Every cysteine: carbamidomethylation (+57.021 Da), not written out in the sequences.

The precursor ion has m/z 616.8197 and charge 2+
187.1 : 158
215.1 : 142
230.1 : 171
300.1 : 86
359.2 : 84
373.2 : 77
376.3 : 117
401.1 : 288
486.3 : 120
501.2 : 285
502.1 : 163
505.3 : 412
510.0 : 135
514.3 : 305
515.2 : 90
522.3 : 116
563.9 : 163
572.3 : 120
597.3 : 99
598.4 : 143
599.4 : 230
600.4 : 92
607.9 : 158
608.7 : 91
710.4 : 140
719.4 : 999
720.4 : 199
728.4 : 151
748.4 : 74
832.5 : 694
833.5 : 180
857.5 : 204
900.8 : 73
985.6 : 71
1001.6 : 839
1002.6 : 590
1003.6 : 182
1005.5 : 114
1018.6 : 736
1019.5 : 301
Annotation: 187.1 = a(2)+, 215.1 = b(2)+, 230.1 = y(2)-H2O+, 359.2 = y(3)-NH3+, 373.2 = a(4)+, 376.3 = y(3)+, 401.1 = b(4)+, 486.3 = a(5)+, 505.3 = y(4)+, 510.0 = y(9)++, 514.3 = b(5)+, 515.2 = b(5)+ iso1, 597.3 = b(6)-H2O+, 607.9 = parent-H2O++, 710.4 = b(7)-H2O+, 719.4 = y(6)+, 720.4 = y(6)+ iso1, 728.4 = b(7)+, 832.5 = y(7)+, 833.5 = y(7)+ iso1, 857.5 = b(8)+, 985.6 = b(9)+, 1018.6 = y(9)+, 1019.5 = y(9)+ iso1
Suggested sequence: DVGEITLEQTK, 0.99
PTMs: none; Molecular formula: C52H89N13O21; Calculated mass: 1231.6296 Da; Precursor mass error: -3.9 ppm; Explained intensity: 64%; Cleavages seen: 6 of 10; Protein: Superoxide dismutase [Cu-Zn] (sodC, Q1D024); Taxon: Myxococcus xanthus; Residues whose order the peaks leave open: D1-V2, G3-E4, T6-L7, T10-K11

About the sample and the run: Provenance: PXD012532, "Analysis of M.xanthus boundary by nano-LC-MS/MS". The specimen is from Myxococcus xanthus DK 1622. Recorded for this sample: strain: DK1622; material: colony cells from interaction zone; medium: CTT agar (1.5%); pairing: wild type with wild type (non-boundary); genotype: wild type. The digestion used trypsin. Spectra from LTQ Orbitrap Velos, fragmentation method CID. Fragment m/z values are accurate only to about 0.5.